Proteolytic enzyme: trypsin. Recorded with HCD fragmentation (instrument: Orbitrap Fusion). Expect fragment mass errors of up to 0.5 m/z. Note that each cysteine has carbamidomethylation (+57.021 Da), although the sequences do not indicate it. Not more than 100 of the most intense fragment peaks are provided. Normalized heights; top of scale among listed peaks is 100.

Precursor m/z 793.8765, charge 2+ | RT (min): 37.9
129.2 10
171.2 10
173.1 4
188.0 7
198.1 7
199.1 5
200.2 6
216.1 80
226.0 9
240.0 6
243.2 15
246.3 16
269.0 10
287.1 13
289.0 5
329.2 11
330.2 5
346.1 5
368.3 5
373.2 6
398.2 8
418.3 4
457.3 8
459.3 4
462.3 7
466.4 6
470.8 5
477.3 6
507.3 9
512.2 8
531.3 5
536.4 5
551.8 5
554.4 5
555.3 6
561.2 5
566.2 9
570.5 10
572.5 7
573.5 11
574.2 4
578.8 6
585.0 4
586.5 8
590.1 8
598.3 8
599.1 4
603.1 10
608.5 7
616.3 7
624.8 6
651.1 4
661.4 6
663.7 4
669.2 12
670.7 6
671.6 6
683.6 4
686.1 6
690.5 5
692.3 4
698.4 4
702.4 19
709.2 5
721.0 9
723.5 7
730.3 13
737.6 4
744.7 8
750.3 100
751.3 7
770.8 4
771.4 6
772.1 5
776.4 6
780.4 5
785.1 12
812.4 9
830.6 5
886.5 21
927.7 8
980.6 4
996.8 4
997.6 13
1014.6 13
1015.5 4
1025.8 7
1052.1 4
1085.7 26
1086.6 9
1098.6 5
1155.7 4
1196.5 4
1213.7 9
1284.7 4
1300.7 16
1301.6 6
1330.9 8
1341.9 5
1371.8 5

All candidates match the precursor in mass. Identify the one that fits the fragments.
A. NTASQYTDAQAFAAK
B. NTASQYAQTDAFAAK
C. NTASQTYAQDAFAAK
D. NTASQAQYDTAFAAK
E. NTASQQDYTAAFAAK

The answer is D, NTASQAQYDTAFAAK. b and y ions matched in the spectrum: 10 for A, 11 for B, 12 for C, 15 for D and 11 for E.

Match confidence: secure
Peaks accounted for:
507.3,y5
608.5,y6
723.5,y7
886.5,y8
1014.6,y9
1085.7,y10
1213.7,y11
1300.7,y12
1371.8,y13
216.1,b2
287.1,b3
129.2,y1-H2O
200.2,y2-H2O
418.3,y4-H2O
997.6,y9-NH3
598.3,y11-H2O^2
198.1,b2-H2O
269.0,b3-H2O
555.3,b6-H2O
346.1,a4
785.1,p-H2O^2
1015.5,y9+i
1086.6,y10+i
1301.6,y12+i